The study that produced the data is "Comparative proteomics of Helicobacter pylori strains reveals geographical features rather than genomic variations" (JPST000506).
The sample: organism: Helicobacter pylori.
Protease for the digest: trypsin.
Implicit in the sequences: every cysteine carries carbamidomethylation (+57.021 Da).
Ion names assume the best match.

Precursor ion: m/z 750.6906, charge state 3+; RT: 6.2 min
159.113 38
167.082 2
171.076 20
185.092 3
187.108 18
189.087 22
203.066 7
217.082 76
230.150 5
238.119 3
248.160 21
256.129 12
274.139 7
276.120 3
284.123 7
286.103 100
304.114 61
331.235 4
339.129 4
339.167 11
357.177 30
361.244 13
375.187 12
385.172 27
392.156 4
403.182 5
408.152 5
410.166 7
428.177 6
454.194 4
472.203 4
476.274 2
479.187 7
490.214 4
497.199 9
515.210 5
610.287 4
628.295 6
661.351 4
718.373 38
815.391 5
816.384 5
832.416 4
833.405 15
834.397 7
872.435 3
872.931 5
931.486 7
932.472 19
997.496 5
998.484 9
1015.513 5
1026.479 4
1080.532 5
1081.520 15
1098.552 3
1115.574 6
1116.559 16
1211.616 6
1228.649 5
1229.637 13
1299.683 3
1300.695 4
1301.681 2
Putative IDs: none found